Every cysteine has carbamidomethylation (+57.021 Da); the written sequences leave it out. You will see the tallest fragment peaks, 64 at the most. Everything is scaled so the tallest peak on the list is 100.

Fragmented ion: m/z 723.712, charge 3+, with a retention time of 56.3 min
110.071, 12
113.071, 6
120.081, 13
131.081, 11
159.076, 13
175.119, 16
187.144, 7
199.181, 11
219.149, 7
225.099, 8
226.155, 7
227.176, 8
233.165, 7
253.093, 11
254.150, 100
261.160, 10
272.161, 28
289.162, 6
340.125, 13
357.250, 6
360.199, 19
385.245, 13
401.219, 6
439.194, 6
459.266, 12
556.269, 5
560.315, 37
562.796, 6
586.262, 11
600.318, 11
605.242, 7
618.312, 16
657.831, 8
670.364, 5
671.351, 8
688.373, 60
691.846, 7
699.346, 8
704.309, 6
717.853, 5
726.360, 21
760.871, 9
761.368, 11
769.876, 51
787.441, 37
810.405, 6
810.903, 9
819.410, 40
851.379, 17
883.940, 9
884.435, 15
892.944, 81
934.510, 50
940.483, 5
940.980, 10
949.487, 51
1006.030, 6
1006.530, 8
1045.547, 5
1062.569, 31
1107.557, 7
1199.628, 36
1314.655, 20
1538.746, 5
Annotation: y_1 175.119; y_2 289.162; y_3 360.199; y_4 459.266; y_5 560.315; y_6 688.373; y_7 787.441; y_8 934.510; y_9 1062.569; y_10 1199.628; y_10 2+ 600.318; y_11 1314.655; y_11 2+ 657.831; y_12 2+ 726.360; y_13 1538.746; y_13 2+ 769.876; y_14 2+ 819.410; y_15 2+ 892.944; y_16 2+ 949.487; y_17 2+ 1006.030; b_2 159.076; b_3 272.161; b_4 385.245; b_10 1107.557; b_11 2+ 618.312; b_12 2+ 691.846; b_17 2+ 940.980; y_6-H2O 670.364; y_6-NH3 671.351; y_9-NH3 1045.547; y_12-NH3 2+ 717.853; y_13-H2O 2+ 760.871; y_13-NH3 2+ 761.368; y_14-H2O 2+ 810.405; y_14-NH3 2+ 810.903; y_15-H2O 2+ 883.940; y_15-NH3 2+ 884.435; y_16-H2O 2+ 940.483; b_3-H2O 254.150; a_2 131.081; a_4 357.250; internal IL-CO 199.181; internal SH 225.099; internal IL 227.176; internal LF-CO 233.165; internal HD 253.093; internal LF 261.160; internal SHD 340.125; internal VSHD 439.194; H immonium 110.071; F immonium 120.081; y_17 2+ isotope 1006.530
Top candidate: GTILFVSHDHQFVQTVANR (confidence 0.99)
Chemical formula: C97H149N29O28
Theoretical neutral mass: 2168.1127 Da
Intensity explained: 92%
From protein: ATP-binding cassette domain-containing protein (GQ588_08185, A0A857DH07)
Taxon: Dehalobacter restrictus
Neutral mass: 2168.114 Da
Residues whose order the peaks leave open: G1-T2

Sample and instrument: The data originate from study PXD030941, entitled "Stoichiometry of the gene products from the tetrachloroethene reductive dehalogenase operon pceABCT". In terms of species, the sample is from Dehalobacter restrictus. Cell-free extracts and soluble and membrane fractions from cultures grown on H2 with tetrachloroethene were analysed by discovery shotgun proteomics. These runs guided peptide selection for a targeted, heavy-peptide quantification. The digestion used trypsin. Mass spectrometer: Orbitrap Exploris 480. Fragmentation method: HCD.